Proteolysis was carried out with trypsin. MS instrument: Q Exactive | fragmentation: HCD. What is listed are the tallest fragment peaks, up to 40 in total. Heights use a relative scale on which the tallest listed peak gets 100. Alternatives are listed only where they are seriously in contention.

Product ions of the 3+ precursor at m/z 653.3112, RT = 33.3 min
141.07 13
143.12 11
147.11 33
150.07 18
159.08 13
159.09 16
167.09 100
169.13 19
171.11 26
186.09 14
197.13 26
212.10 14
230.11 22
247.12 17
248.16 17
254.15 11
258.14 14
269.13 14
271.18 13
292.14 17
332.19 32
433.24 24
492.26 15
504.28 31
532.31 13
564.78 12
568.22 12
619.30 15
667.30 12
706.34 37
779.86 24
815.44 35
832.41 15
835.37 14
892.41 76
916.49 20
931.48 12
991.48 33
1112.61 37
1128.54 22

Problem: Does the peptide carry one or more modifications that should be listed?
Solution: Nope.

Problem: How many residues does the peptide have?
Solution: 18 residues.

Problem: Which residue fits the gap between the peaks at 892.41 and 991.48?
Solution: A residue mass of 99.07, that of valine (V), matches the observed gap of 99.07.

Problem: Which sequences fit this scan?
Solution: LGTQANNMHVWSDATGQK
P(correct): 0.99

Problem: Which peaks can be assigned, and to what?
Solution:
mz,ion
147.11,y(1)
332.19,y(3)
433.24,y(4)
504.28,y(5)
619.30,y(6)
706.34,y(7)
892.41,y(8)
991.48,y(9)
1128.54,y(10)
564.78,y(10)++
779.86,y(14)++
171.11,b(2)
258.14,y(2)-NH3
835.37,y(15)-NH3++
254.15,b(3)-H2O
143.12,a(2)
141.07,int GT-H2O
159.08,int GT
186.09,int AN
212.10,int TQ-H2O
230.11,int TQ
159.09,imm(W)

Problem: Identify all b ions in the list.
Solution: b2.

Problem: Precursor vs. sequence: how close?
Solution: The deviation from the calculated m/z of 653.3110 is +0.3 ppm.